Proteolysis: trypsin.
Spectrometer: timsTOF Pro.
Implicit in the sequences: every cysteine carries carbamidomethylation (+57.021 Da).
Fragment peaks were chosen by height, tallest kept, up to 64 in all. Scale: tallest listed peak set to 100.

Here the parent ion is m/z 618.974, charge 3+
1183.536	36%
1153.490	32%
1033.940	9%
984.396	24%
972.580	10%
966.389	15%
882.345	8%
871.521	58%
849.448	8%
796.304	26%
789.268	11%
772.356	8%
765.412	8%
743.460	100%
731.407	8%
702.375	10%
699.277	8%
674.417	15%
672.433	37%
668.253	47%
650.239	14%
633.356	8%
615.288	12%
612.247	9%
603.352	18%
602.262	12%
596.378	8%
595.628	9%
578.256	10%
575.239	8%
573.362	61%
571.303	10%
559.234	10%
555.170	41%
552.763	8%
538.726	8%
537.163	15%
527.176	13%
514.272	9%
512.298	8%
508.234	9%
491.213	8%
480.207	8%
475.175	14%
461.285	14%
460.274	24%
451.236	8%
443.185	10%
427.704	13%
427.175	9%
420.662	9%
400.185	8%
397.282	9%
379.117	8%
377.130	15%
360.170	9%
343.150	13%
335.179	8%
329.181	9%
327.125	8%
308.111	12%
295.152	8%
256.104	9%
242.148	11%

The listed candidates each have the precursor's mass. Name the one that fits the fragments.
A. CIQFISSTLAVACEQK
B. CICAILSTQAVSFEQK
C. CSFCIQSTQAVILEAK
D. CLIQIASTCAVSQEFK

C: CSFCIQSTQAVILEAK.

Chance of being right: 99%
Assigned peaks: 460.274 [y4] | 573.362 [y5 +I] | 672.433 [y6 +V] | 743.460 [y7 +A] | 871.521 [y8 +Q] | 972.580 [y9 +T] | 555.170 [b4] | 668.253 [b5 +I] | 796.304 [b6 +Q] | 984.396 [b8 +ST] | 329.181 [y3-H2O] | 377.130 [b3-H2O] | 537.163 [b4-H2O] | 650.239 [b5-H2O] | 966.389 [b8-H2O] | 527.176 [a4] | 242.148 [internal IQ] | 397.282 [internal AVIL]